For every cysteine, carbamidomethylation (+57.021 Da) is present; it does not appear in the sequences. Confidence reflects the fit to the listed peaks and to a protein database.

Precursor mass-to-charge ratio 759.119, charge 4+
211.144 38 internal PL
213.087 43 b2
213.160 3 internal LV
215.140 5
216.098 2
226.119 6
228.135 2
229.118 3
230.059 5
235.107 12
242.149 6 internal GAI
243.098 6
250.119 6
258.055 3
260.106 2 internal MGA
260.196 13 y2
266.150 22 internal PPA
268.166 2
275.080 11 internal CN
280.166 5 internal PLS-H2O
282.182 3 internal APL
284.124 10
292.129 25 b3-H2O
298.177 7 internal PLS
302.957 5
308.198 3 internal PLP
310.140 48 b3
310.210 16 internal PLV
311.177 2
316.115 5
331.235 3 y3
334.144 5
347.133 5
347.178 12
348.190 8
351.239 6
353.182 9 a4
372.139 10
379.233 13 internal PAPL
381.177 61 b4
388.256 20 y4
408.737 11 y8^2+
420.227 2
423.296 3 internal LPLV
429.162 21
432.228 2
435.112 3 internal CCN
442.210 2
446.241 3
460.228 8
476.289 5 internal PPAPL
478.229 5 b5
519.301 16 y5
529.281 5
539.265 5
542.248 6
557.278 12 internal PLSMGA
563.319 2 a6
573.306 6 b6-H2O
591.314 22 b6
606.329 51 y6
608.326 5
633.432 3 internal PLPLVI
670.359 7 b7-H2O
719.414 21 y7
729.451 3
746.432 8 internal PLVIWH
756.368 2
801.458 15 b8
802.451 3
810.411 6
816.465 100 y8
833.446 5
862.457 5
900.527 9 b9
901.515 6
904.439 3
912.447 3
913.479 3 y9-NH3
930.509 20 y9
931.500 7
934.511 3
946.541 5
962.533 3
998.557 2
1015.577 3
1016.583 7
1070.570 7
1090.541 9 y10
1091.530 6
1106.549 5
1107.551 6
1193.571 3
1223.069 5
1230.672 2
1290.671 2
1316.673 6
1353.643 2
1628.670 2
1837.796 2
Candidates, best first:
* DPPAPLPLVIWHGMGDSCCNPLSMGAIK [0.99]
Modifications: only the fixed ones; Chemical formula: C133H209N35O38S4; Cleavages seen: 16 of 27; Species: Homo sapiens

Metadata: The sample was sourced from Homo sapiens. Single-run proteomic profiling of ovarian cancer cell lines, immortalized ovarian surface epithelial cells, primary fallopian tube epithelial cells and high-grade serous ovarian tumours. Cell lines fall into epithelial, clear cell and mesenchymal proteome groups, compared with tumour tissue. Recorded for this sample: material: cell line; strain: OVCAR3. Precursor fragmentation: HCD.